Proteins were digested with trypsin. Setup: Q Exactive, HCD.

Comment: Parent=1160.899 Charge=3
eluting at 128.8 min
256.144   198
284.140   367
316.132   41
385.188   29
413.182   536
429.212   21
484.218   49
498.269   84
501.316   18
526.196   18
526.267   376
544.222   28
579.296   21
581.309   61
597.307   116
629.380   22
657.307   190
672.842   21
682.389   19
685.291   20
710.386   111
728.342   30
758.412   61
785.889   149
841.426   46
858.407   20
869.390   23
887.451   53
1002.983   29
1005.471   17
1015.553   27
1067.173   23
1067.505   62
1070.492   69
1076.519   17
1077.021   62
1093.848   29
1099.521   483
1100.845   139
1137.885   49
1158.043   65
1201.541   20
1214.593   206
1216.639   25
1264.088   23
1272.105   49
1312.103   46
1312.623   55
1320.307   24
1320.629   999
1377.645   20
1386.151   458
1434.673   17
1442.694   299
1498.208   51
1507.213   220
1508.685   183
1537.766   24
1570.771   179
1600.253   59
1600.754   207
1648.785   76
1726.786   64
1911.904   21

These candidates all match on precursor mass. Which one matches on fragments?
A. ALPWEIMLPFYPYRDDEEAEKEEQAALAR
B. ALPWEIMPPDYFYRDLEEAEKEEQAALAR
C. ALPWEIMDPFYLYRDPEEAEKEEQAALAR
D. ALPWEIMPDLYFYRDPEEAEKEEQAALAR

D - ALPWEIMPDLYFYRDPEEAEKEEQAALAR. b and y ions matched to peaks: 16 for A, 16 for B, 19 for C and 21 for D.

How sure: near certain, 99%
Fragment annotation: int(PW-CO) = 256.144, int(PW) = 284.140, int(PWE) = 413.182, int(WEI) = 429.212, y5+ = 501.316, int(LPWE) = 526.267, b5-H2O+ = 579.296, b5+ = 597.307, int(PWEIM) = 657.307, y12++ = 672.842, a6+ = 682.389, b6+ = 710.386, y7+ = 758.412, y14++ = 785.889, b7+ = 841.426, y8+ = 887.451, y17++ = 1002.983, y9+ = 1015.553, y26+++ = 1067.173, y18-H2O++ = 1067.505, y18++ = 1076.519, y27+++ = 1099.521, y19++ = 1158.043, y20++ = 1214.593, y21++ = 1272.105, y22++ = 1320.629, y23-NH3++ = 1377.645, y23++ = 1386.151, y24++ = 1442.694, y25-H2O++ = 1498.208, y25++ = 1507.213, y14+ = 1570.771, y26++ = 1600.253, y26++ M+1 = 1600.754, y27++ = 1648.785